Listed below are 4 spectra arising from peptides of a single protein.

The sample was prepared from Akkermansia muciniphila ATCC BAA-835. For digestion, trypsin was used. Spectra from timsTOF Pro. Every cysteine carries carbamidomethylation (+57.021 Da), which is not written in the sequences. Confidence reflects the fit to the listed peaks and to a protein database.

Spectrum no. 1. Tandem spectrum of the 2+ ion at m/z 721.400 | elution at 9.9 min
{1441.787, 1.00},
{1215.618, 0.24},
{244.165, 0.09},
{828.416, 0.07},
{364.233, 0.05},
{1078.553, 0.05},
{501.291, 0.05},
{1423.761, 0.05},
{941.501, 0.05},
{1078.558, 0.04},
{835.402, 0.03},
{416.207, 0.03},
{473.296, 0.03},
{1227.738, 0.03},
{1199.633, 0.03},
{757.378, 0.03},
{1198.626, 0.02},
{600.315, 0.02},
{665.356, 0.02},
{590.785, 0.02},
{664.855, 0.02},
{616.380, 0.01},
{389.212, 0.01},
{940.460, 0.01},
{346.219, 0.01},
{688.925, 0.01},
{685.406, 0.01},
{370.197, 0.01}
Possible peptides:
- ILHHLANNIGDPK: 99%
Peak annotations:
{1441.787, 1.00} precursor,
{1215.618, 0.24} y11,
{244.165, 0.09} y2,
{828.416, 0.07} y8,
{364.233, 0.05} b3,
{1078.553, 0.05} unknown,
{501.291, 0.05} b4,
{1423.761, 0.05} unknown,
{941.501, 0.05} y9,
{1078.558, 0.04} y10,
{835.402, 0.03} unknown,
{416.207, 0.03} y4,
{473.296, 0.03} a4,
{1227.738, 0.03} unknown,
{1199.633, 0.03} b11 iso1,
{757.378, 0.03} y7,
{1198.626, 0.02} b11,
{600.315, 0.02} unknown,
{665.356, 0.02} y12++ iso1,
{590.785, 0.02} unknown,
{664.855, 0.02} y12++,
{616.380, 0.01} unknown,
{389.212, 0.01} unknown,
{940.460, 0.01} unknown,
{346.219, 0.01} b3-H2O,
{688.925, 0.01} unknown,
{685.406, 0.01} b6,
{370.197, 0.01} unknown

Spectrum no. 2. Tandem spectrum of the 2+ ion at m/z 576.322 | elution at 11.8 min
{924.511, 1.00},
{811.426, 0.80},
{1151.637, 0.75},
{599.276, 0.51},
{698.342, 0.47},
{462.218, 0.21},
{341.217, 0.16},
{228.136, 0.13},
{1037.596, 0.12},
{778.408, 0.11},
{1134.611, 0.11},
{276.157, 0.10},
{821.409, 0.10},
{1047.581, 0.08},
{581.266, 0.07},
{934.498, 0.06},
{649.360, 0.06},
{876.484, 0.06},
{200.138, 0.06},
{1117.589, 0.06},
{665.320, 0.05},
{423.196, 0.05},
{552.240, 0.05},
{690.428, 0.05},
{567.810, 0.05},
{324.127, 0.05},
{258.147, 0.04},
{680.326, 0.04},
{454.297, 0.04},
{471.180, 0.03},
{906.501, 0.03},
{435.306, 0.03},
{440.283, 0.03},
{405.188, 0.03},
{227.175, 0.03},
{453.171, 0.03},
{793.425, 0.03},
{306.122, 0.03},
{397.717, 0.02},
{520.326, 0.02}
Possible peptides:
- NIILVHGEEK: 99%
Peak annotations:
{924.511, 1.00} y8,
{811.426, 0.80} y7,
{1151.637, 0.75} precursor,
{599.276, 0.51} y5,
{698.342, 0.47} y6,
{462.218, 0.21} y4,
{341.217, 0.16} b3,
{228.136, 0.13} b2,
{1037.596, 0.12} y9,
{778.408, 0.11} unknown,
{1134.611, 0.11} unknown,
{276.157, 0.10} y2,
{821.409, 0.10} unknown,
{1047.581, 0.08} unknown,
{581.266, 0.07} y5-H2O,
{934.498, 0.06} unknown,
{649.360, 0.06} unknown,
{876.484, 0.06} b8,
{200.138, 0.06} a2,
{1117.589, 0.06} unknown,
{665.320, 0.05} unknown,
{423.196, 0.05} internal-VHGE,
{552.240, 0.05} unknown,
{690.428, 0.05} b6,
{567.810, 0.05} precursor-NH3++,
{324.127, 0.05} internal-HGE,
{258.147, 0.04} y2-H2O,
{680.326, 0.04} y6-H2O,
{454.297, 0.04} b4,
{471.180, 0.03} unknown,
{906.501, 0.03} y8-H2O,
{435.306, 0.03} unknown,
{440.283, 0.03} unknown,
{405.188, 0.03} unknown,
{227.175, 0.03} internal-II,
{453.171, 0.03} internal-HGEE,
{793.425, 0.03} y7-H2O,
{306.122, 0.03} unknown,
{397.717, 0.02} unknown,
{520.326, 0.02} unknown

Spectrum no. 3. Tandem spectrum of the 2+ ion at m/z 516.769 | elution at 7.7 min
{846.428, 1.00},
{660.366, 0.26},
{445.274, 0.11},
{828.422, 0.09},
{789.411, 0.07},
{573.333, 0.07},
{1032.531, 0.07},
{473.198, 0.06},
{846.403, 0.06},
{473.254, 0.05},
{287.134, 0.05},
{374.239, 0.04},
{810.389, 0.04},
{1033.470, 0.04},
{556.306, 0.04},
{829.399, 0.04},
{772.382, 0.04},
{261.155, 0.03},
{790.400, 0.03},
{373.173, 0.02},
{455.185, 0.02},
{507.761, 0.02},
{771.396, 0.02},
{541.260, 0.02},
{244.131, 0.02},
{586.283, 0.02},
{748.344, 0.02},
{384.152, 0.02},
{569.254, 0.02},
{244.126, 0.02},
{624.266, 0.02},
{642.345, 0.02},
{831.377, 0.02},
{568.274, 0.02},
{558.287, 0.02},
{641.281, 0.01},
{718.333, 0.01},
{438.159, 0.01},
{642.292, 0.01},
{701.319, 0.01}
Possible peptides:
- SVGESQALNK: 99%
Peak annotations:
{846.428, 1.00} y8,
{660.366, 0.26} y6,
{445.274, 0.11} y4,
{828.422, 0.09} y8-H2O,
{789.411, 0.07} y7,
{573.333, 0.07} y5,
{1032.531, 0.07} precursor,
{473.198, 0.06} unknown,
{846.403, 0.06} unknown,
{473.254, 0.05} y9++,
{287.134, 0.05} internal-SQA,
{374.239, 0.04} y3,
{810.389, 0.04} unknown,
{1033.470, 0.04} unknown,
{556.306, 0.04} y5-NH3,
{829.399, 0.04} y8-NH3,
{772.382, 0.04} b8,
{261.155, 0.03} y2,
{790.400, 0.03} unknown,
{373.173, 0.02} b4,
{455.185, 0.02} unknown,
{507.761, 0.02} precursor-H2O++,
{771.396, 0.02} y7-H2O,
{541.260, 0.02} unknown,
{244.131, 0.02} b3,
{586.283, 0.02} unknown,
{748.344, 0.02} unknown,
{384.152, 0.02} unknown,
{569.254, 0.02} unknown,
{244.126, 0.02} unknown,
{624.266, 0.02} unknown,
{642.345, 0.02} unknown,
{831.377, 0.02} unknown,
{568.274, 0.02} unknown,
{558.287, 0.02} unknown,
{641.281, 0.01} b7-H2O,
{718.333, 0.01} unknown,
{438.159, 0.01} unknown,
{642.292, 0.01} unknown,
{701.319, 0.01} unknown

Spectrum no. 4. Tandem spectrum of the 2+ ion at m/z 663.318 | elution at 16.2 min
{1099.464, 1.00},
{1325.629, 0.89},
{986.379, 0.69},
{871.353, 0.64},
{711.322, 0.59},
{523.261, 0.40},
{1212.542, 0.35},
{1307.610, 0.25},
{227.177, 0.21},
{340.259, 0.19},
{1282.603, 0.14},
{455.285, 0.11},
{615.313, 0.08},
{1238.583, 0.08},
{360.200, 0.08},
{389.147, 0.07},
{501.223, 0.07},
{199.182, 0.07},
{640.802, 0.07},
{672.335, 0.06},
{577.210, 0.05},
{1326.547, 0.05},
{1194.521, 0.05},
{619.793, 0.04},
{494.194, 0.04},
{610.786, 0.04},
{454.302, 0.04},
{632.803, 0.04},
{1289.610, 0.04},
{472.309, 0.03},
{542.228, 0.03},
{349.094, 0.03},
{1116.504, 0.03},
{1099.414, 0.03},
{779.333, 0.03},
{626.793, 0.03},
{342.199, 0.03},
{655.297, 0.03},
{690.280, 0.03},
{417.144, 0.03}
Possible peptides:
- ILLDCGMYQGR: 99%
Peak annotations:
{1099.464, 1.00} y9,
{1325.629, 0.89} precursor,
{986.379, 0.69} y8,
{871.353, 0.64} y7,
{711.322, 0.59} y6,
{523.261, 0.40} y4,
{1212.542, 0.35} y10,
{1307.610, 0.25} unknown,
{227.177, 0.21} b2,
{340.259, 0.19} b3,
{1282.603, 0.14} unknown,
{455.285, 0.11} b4,
{615.313, 0.08} b5,
{1238.583, 0.08} unknown,
{360.200, 0.08} y3,
{389.147, 0.07} internal-LDC,
{501.223, 0.07} unknown,
{199.182, 0.07} a2,
{640.802, 0.07} unknown,
{672.335, 0.06} b6,
{577.210, 0.05} unknown,
{1326.547, 0.05} unknown,
{1194.521, 0.05} unknown,
{619.793, 0.04} unknown,
{494.194, 0.04} unknown,
{610.786, 0.04} unknown,
{454.302, 0.04} unknown,
{632.803, 0.04} unknown,
{1289.610, 0.04} unknown,
{472.309, 0.03} unknown,
{542.228, 0.03} unknown,
{349.094, 0.03} unknown,
{1116.504, 0.03} unknown,
{1099.414, 0.03} unknown,
{779.333, 0.03} unknown,
{626.793, 0.03} unknown,
{342.199, 0.03} internal-LLD,
{655.297, 0.03} unknown,
{690.280, 0.03} unknown,
{417.144, 0.03} unknown

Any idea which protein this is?
Beta-lactamase domain protein (Amuc_0238, B2UMD2).

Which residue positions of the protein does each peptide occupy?
ILLDCGMYQGR (26-36), SVGESQALNK (325-334), ILHHLANNIGDPK (353-365), NIILVHGEEK (431-440).

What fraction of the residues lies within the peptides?
44 of 468 residues covered (9%).